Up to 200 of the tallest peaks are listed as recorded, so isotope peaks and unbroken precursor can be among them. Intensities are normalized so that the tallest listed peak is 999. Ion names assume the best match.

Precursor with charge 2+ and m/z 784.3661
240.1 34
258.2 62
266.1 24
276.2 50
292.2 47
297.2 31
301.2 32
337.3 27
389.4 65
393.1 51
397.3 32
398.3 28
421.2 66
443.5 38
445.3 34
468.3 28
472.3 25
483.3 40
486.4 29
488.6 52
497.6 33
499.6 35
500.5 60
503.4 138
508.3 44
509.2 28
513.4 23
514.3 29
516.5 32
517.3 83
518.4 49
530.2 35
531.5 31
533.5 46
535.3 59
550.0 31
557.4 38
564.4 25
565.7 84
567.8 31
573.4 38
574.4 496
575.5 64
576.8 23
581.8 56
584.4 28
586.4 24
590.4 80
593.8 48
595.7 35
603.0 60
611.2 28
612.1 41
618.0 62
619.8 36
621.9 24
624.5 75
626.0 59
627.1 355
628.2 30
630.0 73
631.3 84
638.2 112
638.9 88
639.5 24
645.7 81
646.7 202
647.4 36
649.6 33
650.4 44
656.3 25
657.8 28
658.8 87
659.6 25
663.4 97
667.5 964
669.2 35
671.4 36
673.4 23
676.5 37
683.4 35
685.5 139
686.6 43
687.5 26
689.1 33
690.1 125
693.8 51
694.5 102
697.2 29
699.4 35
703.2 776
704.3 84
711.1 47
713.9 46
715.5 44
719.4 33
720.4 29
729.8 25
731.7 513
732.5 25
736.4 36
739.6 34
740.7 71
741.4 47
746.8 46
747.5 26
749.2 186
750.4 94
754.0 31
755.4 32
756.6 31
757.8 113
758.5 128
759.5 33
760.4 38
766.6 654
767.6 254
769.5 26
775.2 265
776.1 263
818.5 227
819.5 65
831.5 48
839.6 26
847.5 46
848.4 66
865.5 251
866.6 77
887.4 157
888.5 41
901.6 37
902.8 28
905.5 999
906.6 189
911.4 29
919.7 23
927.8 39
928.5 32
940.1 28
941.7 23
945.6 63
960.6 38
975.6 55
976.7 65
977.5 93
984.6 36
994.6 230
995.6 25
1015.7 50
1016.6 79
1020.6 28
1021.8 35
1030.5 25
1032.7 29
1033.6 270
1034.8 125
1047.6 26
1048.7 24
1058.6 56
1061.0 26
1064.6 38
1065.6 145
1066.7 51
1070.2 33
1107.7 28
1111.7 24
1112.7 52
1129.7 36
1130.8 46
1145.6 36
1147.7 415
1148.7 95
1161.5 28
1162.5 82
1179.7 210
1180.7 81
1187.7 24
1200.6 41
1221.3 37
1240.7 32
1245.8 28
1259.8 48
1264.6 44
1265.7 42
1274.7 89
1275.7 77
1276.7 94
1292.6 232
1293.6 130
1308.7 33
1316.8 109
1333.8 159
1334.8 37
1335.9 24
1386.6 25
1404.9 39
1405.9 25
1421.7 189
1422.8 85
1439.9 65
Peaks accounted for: 276.2 y2 +EK, 389.4 y3 +I, 503.4 y4 +N, 574.4 y5 +A, 818.5 y7 +DE, 905.5 y8 +S, 1033.6 y9 +K, 1147.7 y10 +N, 1276.7 y11 +E, 638.9 y11++, 1333.8 y12 +G, 667.5 y12++, 703.2 y13++ +A, 292.2 b3 +YAG, 421.2 b4 +E, 535.3 b5 +N, 663.4 b6 +K, 865.5 b8 +SD, 994.6 b9 +E, 1065.6 b10 +A, 1179.7 b11 +N, 590.4 b11++, 1292.6 b12 +I, 1421.7 b13 +E, 557.4 y5-NH3, 685.5 y6-H2O, 1016.6 y9-NH3, 517.3 b5-H2O, 848.4 b8-NH3, 977.5 b9-NH3, 1162.5 b11-NH3, 1274.7 b12-H2O, 575.5 y5 M+1, 686.6 y6-H2O M+1, 819.5 y7 M+1, 866.6 b8 M+1, 906.6 y8 M+1, 995.6 b9 M+1, 1034.8 y9 M+1, 1066.7 b10 M+1, 1148.7 y10 M+1, 1180.7 b11 M+1, 1275.7 b12-H2O M+1, 1293.6 b12 M+1, 1334.8 y12 M+1, 1422.8 b13 M+1
Interpretation: YAGENKSDEANIEK
Certainty: confident
Close rivals: nothing close
Elemental formula: C65H102N18O27 | Calculated monoisotopic mass: 1566.7162 Da | Error: +0.9 ppm | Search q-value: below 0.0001 | Protein match: dITP/XTP pyrophosphatase (SAV1152, P64309) | Organism: Staphylococcus aureus | Residues whose order the peaks leave open: none

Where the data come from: Sample: Staphylococcus aureus subsp. aureus str. Newman. Protein cleavage by trypsin. Method used for fragmentation: CID. The fragment scans are low resolution (about ±0.5 m/z).